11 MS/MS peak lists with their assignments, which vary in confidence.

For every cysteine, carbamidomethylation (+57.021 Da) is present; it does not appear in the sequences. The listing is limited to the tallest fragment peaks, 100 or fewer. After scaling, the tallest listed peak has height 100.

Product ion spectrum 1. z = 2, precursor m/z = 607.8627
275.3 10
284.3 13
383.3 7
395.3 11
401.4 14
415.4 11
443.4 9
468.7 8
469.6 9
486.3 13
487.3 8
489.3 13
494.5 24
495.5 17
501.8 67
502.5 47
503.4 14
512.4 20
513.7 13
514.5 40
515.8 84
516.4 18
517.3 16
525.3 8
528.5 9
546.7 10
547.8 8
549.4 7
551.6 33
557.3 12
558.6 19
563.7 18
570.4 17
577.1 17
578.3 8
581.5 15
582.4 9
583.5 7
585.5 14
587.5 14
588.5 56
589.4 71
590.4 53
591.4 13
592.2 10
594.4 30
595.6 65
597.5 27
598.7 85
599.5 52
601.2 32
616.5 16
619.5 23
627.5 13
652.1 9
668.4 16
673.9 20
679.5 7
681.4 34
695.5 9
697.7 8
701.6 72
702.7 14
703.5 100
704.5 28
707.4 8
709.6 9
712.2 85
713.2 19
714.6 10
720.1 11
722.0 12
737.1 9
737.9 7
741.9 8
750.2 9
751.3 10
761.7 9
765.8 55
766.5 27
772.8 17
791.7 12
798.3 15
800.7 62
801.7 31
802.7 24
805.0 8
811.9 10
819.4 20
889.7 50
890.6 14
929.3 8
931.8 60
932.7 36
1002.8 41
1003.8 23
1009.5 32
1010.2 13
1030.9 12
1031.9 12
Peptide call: LAVMVIPTDKK 99%
Chemical formula: C55H99N13O15S
Share of listed intensity explained: 23%
Observed mass: 1213.711 Da
Peptide ends: one end was not made by the enzyme
What each peak is: 275.3 is y2; 284.3 is b3; 415.4 is b4; 514.5 is b5; 551.6 is y10 2+; 570.4 is y5-H2O; 588.5 is y5; 598.7 is precursor-H2O 2+; 627.5 is b6; 701.6 is y6; 702.7 is y6 M+1; 800.7 is y7; 801.7 is y7 M+1; 931.8 is y8; 932.7 is y8 M+1

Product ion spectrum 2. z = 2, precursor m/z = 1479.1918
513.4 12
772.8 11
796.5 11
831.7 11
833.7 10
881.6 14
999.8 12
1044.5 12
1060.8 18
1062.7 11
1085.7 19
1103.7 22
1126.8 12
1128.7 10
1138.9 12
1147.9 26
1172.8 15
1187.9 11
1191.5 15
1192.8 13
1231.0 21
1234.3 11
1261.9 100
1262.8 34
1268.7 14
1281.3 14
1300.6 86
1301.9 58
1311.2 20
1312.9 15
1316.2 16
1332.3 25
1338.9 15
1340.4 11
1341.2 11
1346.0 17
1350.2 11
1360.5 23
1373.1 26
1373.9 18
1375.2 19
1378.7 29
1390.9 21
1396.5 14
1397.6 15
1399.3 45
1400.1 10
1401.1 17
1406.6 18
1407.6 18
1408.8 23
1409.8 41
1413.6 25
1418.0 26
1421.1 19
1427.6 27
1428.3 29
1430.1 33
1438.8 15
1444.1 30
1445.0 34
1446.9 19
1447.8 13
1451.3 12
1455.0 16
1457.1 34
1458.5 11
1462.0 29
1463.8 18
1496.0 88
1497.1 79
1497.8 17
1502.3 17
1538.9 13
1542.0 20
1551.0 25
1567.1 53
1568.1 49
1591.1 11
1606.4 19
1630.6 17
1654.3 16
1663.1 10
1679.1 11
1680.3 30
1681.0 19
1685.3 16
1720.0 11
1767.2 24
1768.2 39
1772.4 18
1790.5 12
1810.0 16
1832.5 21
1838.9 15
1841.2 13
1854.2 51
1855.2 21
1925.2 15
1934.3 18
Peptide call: LEEWASSQTASSLASFNSGDGDVEEVLK selected as M+1 90%
Chemical formula: C126H194N32O50
Share of listed intensity explained: 31%
Source protein: Uncharacterized protein (SELMODRAFT_122474, D8SQ91)
Observed mass: 2956.369 Da (M+1 peak)
What each peak is: 831.7 is y7; 1060.8 is y10; 1085.7 is b10-H2O; 1103.7 is b10; 1147.9 is y11; 1172.8 is b11-H2O; 1261.9 is y12; 1262.8 is y12 M+1; 1390.9 is b13; 1462.0 is b14; 1496.0 is y14; 1497.1 is y14 M+1; 1567.1 is y15; 1568.1 is y15 M+1; 1663.1 is y16-NH3; 1679.1 is b16-NH3; 1767.2 is y17; 1854.2 is y18; 1855.2 is y18 M+1; 1925.2 is y19

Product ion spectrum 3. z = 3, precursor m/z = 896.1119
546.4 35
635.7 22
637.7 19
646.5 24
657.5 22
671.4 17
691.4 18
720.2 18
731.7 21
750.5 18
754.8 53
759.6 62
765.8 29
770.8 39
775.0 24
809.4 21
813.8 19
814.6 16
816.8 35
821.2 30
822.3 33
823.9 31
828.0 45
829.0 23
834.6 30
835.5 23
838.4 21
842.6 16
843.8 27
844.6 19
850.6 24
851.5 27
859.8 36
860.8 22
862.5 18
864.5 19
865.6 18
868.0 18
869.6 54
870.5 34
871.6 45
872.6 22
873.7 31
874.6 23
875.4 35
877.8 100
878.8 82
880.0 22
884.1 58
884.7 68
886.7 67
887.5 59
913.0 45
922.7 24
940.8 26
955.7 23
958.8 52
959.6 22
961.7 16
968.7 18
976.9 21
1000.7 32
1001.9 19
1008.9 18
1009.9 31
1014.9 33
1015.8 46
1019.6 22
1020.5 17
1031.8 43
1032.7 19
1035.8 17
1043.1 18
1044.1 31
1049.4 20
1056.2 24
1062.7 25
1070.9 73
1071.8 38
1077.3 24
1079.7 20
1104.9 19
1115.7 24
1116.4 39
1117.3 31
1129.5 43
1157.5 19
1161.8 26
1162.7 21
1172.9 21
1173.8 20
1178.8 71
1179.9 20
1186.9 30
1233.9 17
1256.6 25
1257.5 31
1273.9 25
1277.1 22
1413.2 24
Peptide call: ATQQDILNFFSFSGEIQNVELER selected as M+1 99%
Chemical formula: C119H181N31O40
Share of listed intensity explained: 26%
Source protein: RRM domain-containing protein (SELMODRAFT_47823, D8SY39)
Observed mass: 2685.314 Da (M+1 peak)
What each peak is: 546.4 is y4; 637.7 is y11 2+; 657.5 is b6; 750.5 is b13 2+; 754.8 is y13 2+; 759.6 is y6; 828.0 is y14 2+; 843.8 is b15 2+; 884.7 is b8; 958.8 is y16 2+; 1000.7 is y8; 1031.8 is b9; 1032.7 is b9 M+1; 1070.9 is b19 2+; 1129.5 is y19 2+; 1178.8 is b10; 1179.9 is b10 M+1; 1186.9 is y10; 1257.5 is y21 2+; 1273.9 is y11

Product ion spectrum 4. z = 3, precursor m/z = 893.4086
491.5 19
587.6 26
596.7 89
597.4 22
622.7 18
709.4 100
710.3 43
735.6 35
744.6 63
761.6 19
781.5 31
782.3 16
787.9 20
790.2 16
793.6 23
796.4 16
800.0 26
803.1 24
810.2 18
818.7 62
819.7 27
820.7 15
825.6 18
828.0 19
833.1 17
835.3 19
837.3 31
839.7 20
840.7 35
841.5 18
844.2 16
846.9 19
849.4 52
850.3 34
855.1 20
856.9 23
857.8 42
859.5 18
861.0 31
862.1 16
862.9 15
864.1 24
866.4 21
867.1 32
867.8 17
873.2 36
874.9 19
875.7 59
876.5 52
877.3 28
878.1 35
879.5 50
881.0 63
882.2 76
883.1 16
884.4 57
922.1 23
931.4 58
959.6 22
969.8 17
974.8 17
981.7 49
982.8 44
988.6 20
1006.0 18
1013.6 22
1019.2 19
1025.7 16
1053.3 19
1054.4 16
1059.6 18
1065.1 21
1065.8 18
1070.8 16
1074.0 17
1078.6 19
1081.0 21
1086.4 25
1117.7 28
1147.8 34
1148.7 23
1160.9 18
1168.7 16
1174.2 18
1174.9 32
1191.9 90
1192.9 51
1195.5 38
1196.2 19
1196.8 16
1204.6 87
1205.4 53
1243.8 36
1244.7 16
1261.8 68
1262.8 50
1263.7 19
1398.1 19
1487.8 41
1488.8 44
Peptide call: NDN(+0.98)SHGTNFEGSPEPIYGTQFLPR 30%; alternatively N(+0.98)DNSHGTNFEGSPEPIYGTQFLPR 30%; alternatively NDNSHGTN(+0.98)FEGSPEPIYGTQFLPR 25%; alternatively something else 15%
These differ only in where the modification sits.
Observed mass: 2677.204 Da
What each peak is (best match): 491.5 is y8 2+; 596.7 is y10 2+; 709.4 is y12 2+ or b7-H2O; 744.6 is b14 2+; 761.6 is y6; 781.5 is y14 2+; 818.7 is y7; 819.7 is y7 M+1; 849.4 is b16 2+; 922.1 is b17-H2O 2+; 959.6 is b18 2+; 981.7 is y8; 988.6 is b9; 1117.7 is b10; 1147.8 is b21 2+; 1191.9 is y10; 1192.9 is y10 M+1; 1487.8 is b14; 1488.8 is b14 M+1

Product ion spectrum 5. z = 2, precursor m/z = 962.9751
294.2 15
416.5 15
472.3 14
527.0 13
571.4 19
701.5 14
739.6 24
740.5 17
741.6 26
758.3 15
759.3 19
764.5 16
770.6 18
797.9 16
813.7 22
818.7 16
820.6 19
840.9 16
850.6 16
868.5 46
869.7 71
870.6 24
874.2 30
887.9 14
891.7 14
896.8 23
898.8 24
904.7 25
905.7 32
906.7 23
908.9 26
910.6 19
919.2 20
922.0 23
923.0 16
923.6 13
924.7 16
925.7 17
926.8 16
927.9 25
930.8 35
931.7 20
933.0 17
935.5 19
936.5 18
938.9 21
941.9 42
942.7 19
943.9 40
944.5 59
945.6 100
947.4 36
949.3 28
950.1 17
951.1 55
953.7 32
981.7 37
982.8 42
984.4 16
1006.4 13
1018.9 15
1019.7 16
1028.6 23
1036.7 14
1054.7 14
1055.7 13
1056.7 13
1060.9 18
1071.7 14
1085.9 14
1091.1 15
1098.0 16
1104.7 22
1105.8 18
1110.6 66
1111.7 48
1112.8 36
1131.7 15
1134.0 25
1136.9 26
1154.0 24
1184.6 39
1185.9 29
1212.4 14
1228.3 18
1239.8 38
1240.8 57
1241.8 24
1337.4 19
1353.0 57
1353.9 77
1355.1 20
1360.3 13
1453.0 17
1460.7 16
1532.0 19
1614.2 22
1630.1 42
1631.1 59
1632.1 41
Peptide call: LNEDVLEELEQM(+15.99)AVFK selected as M+2 95%
Chemical formula: C84H135N19O30S
Share of listed intensity explained: 20%
Observed mass: 1923.936 Da (M+2 peak)
What each peak is: 294.2 is y2; 472.3 is b4; 571.4 is b5; 739.6 is y6; 813.7 is b7; 850.6 is y7-H2O; 868.5 is y7; 905.7 is y15 2+; 924.7 is b8-H2O; 981.7 is y8; 1110.6 is y9; 1111.7 is y9 M+1; 1184.6 is b10; 1239.8 is y10; 1353.0 is y11; 1630.1 is b14

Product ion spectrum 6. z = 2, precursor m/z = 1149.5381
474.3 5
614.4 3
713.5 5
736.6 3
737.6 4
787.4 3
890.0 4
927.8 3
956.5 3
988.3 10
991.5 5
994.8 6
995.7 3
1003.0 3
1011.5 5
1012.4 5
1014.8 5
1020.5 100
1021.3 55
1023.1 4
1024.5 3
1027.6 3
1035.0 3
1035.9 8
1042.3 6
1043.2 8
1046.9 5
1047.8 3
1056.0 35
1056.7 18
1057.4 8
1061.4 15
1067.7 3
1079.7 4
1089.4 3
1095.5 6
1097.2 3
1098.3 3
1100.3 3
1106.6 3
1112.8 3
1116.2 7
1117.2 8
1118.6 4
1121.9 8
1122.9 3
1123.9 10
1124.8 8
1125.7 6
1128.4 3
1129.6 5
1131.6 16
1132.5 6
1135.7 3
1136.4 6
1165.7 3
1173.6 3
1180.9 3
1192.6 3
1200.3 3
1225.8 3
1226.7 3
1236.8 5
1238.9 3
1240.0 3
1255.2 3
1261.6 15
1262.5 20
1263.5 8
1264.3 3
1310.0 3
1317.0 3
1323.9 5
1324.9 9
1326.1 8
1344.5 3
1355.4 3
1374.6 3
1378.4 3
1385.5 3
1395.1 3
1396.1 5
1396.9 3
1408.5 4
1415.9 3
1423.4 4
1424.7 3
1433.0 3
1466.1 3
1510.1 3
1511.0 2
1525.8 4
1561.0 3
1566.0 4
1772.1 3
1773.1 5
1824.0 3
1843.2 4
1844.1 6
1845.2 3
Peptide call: SVAPVAM(+15.99)DDASLEEEYVDLAR selected as M+2 65%; alternatively something else 35%
Observed mass: 2297.062 Da (M+2 peak)
What each peak is: 474.3 is y4; 736.6 is y6; 787.4 is b8; 1123.9 is y9; 1124.8 is y9 M+1; 1173.6 is b12

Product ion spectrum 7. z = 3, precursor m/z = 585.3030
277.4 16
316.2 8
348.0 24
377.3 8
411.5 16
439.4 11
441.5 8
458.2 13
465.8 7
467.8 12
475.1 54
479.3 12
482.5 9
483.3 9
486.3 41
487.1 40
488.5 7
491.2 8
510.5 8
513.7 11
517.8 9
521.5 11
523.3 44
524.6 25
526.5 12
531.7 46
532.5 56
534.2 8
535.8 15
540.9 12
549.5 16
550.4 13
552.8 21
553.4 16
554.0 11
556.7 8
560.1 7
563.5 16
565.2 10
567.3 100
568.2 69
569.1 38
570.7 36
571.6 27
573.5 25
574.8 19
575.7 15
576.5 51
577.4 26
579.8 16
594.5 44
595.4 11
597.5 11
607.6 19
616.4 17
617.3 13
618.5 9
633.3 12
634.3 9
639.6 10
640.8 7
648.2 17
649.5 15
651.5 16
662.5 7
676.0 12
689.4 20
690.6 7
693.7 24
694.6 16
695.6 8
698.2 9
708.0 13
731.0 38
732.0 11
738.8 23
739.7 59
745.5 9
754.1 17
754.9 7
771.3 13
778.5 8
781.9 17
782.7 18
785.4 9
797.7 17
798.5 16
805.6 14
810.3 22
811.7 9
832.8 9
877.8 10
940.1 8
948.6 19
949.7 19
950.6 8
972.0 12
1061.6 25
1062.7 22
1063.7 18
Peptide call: YLSTWPEALVAW(+3.99)WK 65%; alternatively YLSTWPEALVAWW(+3.99)K 20%
These differ only in where the modification sits.
Observed mass: 1752.887 Da
What each peak is (best match): 277.4 is b2; 316.2 is y2-NH3; 439.4 is y7 2+ or b7 2+; 465.8 is b8-H2O 2+; 475.1 is b8 2+; 523.3 is y3; 531.7 is b9 2+; 576.5 is y4-H2O; 577.4 is y4-H2O M+1; 594.5 is y4; 595.4 is y4 M+1; 616.4 is b11 2+; 651.5 is b5; 693.7 is y5; 739.7 is y12 2+; 948.6 is b8; 1061.6 is b9

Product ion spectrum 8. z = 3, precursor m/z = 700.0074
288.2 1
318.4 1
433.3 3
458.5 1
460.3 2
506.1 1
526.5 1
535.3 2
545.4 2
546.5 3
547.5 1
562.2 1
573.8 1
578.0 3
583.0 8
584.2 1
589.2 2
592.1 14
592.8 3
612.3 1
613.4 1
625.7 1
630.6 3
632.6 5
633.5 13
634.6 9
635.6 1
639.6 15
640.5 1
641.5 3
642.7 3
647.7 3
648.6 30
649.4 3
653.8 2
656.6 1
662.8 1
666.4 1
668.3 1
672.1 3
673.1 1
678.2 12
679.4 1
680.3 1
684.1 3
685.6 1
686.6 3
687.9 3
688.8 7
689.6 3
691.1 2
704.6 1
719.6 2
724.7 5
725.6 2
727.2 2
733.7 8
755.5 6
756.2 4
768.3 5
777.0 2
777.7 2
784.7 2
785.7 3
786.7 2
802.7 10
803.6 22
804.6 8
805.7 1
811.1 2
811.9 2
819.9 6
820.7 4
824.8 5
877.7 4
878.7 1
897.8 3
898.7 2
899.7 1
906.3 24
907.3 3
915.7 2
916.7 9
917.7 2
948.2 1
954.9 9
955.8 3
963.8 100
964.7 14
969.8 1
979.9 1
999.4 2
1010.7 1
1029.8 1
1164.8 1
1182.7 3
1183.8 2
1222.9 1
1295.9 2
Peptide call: TADGDEGGTHQLIVASINN(+0.98)GK 75%; alternatively TADGDEGGTHQLIVASIN(+0.98)NGK 25%
These differ only in where the modification sits.
Observed mass: 2097.000 Da
What each peak is (best match): 433.3 is y4; 460.3 is b5; 535.3 is b11 2+; 546.5 is y5; 547.5 is y5 M+1; 583.0 is b12-H2O 2+; 589.2 is b6; 592.1 is b12 2+; 633.5 is y6; 686.6 is y7-H2O; 733.7 is b15 2+; 755.5 is y15 2+; 777.0 is b16 2+; 803.6 is y8; 877.7 is y17 2+; 906.3 is y18 2+; 916.7 is y9; 917.7 is y9 M+1; 954.9 is y19-H2O 2+ or y19-NH3 2+; 963.8 is y19 2+; 1182.7 is b12; 1183.8 is b12 M+1; 1295.9 is b13

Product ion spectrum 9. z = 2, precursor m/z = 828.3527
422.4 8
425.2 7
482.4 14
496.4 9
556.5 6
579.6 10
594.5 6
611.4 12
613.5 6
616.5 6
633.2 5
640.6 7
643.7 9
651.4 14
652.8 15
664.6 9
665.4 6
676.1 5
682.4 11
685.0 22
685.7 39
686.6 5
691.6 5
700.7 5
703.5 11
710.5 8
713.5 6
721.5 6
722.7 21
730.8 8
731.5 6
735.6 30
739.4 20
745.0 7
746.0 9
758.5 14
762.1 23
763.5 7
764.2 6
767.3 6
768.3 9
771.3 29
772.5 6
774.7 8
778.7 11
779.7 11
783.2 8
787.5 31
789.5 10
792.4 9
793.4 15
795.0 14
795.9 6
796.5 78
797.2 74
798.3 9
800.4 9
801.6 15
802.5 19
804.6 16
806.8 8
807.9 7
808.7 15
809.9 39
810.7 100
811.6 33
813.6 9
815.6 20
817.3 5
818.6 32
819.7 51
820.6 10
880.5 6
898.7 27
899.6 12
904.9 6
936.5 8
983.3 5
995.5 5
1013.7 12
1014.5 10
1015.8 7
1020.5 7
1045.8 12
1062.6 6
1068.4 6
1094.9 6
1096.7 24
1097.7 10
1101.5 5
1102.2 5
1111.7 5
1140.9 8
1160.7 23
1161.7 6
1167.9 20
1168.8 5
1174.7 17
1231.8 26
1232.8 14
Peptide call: N(+0.98)ATHAM(+15.99)DSTVEGSYR 85%; alternatively something else 15%
Chemical formula: C66H102N20O28S
Share of listed intensity explained: 24%
Source protein: Uncharacterized protein (SELMODRAFT_428388, D8T2M9)
Observed mass: 1654.691 Da
What each peak is: 482.4 is y4; 496.4 is b5; 594.5 is y5-NH3; 611.4 is y5; 710.5 is y6; 735.6 is y13 2+; 758.5 is b7; 771.3 is y14 2+; 811.6 is y7; 819.7 is precursor-H2O 2+; 898.7 is y8; 899.6 is y8 M+1; 1013.7 is y9; 1160.7 is y10; 1161.7 is y10 M+1; 1174.7 is b11; 1231.8 is y11; 1232.8 is y11 M+1

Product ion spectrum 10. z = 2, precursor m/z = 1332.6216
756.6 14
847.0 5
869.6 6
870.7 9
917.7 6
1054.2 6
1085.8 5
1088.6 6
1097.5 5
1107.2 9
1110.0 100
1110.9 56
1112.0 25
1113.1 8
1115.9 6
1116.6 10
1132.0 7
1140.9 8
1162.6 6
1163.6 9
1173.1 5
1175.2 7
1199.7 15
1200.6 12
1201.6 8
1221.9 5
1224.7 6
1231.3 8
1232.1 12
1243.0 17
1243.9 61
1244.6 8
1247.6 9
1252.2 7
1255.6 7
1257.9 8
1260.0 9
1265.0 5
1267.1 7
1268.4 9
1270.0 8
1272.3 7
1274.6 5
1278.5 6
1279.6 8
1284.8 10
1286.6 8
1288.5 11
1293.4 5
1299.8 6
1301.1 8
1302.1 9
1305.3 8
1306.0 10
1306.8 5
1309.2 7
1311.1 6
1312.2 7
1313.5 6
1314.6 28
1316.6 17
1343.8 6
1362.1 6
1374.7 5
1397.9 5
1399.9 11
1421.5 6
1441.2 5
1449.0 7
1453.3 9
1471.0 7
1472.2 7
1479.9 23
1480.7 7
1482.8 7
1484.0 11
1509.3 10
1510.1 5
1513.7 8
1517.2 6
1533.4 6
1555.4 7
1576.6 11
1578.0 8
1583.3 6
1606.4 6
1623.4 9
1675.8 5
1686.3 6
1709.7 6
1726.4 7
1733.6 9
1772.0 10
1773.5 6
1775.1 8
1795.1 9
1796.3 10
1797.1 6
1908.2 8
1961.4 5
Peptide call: GEDGIVECSFVASQVTDLPYFSSR selected as M+1 30%; alternatively something else 70%
Observed mass: 2663.229 Da (M+1 peak)
What each peak is: 756.6 is y6; 869.6 is y7; 1085.8 is y9; 1399.9 is y12; 1471.0 is y13; 1479.9 is b14; 1480.7 is b14 M+1; 1795.1 is b17; 1908.2 is b18

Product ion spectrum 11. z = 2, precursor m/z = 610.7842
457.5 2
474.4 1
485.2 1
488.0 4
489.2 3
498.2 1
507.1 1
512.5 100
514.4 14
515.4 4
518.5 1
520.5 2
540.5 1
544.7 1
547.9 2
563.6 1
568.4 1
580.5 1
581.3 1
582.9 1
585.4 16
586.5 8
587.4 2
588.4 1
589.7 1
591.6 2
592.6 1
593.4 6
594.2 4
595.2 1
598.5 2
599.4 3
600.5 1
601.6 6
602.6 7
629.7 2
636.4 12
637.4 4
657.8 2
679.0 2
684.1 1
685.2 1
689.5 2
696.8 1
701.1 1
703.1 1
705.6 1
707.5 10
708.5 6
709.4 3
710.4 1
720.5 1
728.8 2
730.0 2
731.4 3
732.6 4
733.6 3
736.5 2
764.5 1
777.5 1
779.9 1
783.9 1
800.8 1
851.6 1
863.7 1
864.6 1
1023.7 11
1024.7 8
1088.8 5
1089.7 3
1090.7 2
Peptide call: EVEMFAGPNIN 99%
Chemical formula: C53H81N13O18S
Share of listed intensity explained: 28%
Source protein: Peroxidase (SELMODRAFT_145932, D8RCJ2)
Observed mass: 1219.554 Da
Peptide ends: one end was not made by the enzyme
What each peak is: 514.4 is y5; 515.4 is y5 M+1; 585.4 is y6; 586.5 is y6 M+1; 636.4 is b5; 637.4 is b5 M+1; 707.5 is b6; 708.5 is b6 M+1; 732.6 is y7; 736.5 is a7; 1088.8 is b10; 1089.7 is b10 M+1

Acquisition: Species of origin: Selaginella moellendorffii. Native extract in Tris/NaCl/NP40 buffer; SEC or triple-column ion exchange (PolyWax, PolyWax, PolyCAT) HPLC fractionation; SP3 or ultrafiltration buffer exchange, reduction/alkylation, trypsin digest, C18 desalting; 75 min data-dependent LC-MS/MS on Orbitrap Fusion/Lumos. The protease used was trypsin. Spectrometer: Orbitrap Fusion Lumos. Fragments were measured at unit resolution, so match them within 0.5 m/z.